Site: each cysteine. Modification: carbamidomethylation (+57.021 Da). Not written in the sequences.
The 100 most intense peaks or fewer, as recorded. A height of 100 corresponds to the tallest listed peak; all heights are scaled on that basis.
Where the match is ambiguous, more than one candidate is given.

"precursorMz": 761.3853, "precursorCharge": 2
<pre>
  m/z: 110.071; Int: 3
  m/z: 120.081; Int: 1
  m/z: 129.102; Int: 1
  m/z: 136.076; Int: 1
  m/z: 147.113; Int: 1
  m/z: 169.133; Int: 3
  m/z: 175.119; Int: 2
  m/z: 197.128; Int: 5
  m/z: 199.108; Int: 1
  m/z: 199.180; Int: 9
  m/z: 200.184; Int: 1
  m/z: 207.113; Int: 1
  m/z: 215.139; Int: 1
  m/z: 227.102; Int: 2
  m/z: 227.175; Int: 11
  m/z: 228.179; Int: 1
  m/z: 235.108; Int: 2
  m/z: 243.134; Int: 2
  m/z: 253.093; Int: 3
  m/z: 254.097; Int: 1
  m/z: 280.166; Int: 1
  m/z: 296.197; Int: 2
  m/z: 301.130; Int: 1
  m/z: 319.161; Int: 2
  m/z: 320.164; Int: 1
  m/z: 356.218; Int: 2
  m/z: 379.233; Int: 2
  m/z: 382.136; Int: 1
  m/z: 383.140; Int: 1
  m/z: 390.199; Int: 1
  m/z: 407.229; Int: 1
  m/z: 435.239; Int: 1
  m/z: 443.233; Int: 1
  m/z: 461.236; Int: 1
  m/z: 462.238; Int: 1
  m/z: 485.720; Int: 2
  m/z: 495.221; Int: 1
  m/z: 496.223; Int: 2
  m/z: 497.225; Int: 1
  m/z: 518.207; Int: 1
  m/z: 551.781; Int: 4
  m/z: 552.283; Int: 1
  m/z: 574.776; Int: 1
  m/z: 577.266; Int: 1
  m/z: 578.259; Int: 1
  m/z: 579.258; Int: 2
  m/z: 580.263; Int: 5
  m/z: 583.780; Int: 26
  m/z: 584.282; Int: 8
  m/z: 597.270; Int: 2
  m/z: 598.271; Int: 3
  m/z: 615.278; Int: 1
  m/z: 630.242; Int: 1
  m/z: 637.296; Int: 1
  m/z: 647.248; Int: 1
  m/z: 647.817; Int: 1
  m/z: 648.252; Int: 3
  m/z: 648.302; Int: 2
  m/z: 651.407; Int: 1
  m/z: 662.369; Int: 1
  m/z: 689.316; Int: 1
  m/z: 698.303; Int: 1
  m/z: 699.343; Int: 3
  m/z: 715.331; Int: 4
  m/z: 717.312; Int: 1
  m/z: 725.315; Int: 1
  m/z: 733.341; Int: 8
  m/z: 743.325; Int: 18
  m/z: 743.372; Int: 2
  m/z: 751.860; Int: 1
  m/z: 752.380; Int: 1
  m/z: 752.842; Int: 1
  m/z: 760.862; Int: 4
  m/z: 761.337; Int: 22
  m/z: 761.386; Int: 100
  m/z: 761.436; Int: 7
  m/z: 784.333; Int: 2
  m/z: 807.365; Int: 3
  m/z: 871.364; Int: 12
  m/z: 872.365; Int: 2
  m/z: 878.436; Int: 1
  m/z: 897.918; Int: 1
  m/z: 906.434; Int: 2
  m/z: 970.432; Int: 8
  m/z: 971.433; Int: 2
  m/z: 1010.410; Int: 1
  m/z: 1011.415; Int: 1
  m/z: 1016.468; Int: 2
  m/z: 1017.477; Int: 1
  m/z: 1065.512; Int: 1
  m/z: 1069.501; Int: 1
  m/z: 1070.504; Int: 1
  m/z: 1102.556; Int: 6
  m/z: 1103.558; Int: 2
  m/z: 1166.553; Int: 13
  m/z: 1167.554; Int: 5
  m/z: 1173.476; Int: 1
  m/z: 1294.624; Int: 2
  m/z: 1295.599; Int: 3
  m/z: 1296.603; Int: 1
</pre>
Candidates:
1. LLEPVVSM[Oxidation]SDM[Oxidation]LR (99%)
Elemental formula: C64H112N16O22S2
Calculated monoisotopic mass: 1520.7579 Da
Precursor error: -1.2 ppm
Measured neutral mass: 1520.756 Da
Order not shown by the fragments: S9-D10, M11-L12
Labelled peaks: internal PV-CO at 169.13, y1 at 175.12, internal PV at 197.13, internal EP-CO at 199.11, a2 at 199.18, a2 M+1 at 200.18, internal LE-CO at 215.14, internal EP at 227.10, b2 at 227.18, b2 M+1 at 228.18, internal LE at 243.13, internal PVV at 296.20, b3 at 356.22, y3 at 435.24, y8²⁺ at 485.72, y10-CH4SO²⁺ at 551.78, y10-CH4SO²⁺ M+1 at 552.28, y10-H2O²⁺ at 574.78, y10²⁺ at 583.78, y10²⁺ M+1 at 584.28, y5 at 637.30, y11²⁺ at 648.30, b6 at 651.41, precursor-H2O²⁺ at 752.38, precursor²⁺ at 761.39, y6 at 784.33, y7-CH4SO at 807.37, y7 at 871.36, y7 M+1 at 872.37, y8-CH4SO at 906.43, y8 at 970.43, y8 M+1 at 971.43, y9 at 1069.50, y9 M+1 at 1070.50, y10-CH4SO at 1102.56, y10-CH4SO M+1 at 1103.56, y10 at 1166.55, y10 M+1 at 1167.55, y11 at 1295.60, y11 M+1 at 1296.60

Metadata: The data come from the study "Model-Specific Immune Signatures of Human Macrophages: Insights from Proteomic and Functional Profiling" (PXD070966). The sample was obtained from Homo sapiens. Sample conditions: material: PBMC-derived macrophages; treatment: IFN-gamma; dose: 10 ng/mL; time: 48 h; medium: RPMI-1640 with 5% human serum and M-CSF. The digesting enzyme was trypsin. MS instrument: Orbitrap Exploris 480 | fragmentation: HCD.